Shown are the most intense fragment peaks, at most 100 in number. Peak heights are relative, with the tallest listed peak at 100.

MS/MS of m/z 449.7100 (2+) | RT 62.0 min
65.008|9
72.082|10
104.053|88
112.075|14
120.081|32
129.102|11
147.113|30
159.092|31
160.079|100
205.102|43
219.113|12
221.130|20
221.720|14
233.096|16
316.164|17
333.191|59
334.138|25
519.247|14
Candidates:
* MTFADWK (confidence 98%)
Mods: none
Formula: C42H59N9O11S
Calculated monoisotopic mass: 897.4055 Da
Error: -0.0 ppm
Matched intensity: 69%
Backbone bonds with an ion: 4 of 6
From protein: Oligoendopeptidase F, putative (SPD_1571, A0A0H2ZPT7)
Residues: 295-301
Taxon: Streptococcus pneumoniae
Precursor neutral mass: 897.405 Da
Residues the ladder does not order: M1-T2, A4-D5
Ion assignments: 147.113 = y1, 333.191 = y2, 519.247 = y4, 233.096 = b2, 129.102 = y1-H2O, 316.164 = y2-NH3, 205.102 = a2, 219.113 = int(FA), 334.138 = int(FAD), 104.053 = immonium M, 120.081 = immonium F, 159.092 = immonium W

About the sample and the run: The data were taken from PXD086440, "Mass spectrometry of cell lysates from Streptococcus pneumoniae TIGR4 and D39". Organisms in this study: Streptococcus pneumoniae TIGR4 and Streptococcus pneumoniae D39. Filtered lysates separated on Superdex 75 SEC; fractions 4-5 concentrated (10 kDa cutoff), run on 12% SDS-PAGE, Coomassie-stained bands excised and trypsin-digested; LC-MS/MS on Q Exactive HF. Experimental condition: strain: D39; genotype: wild type; material: cell lysate; extract: size-exclusion fractions 4-5, >10 kDa, SDS-PAGE band. Digestion of the proteins employed trypsin. The instrument was Q Exactive HF.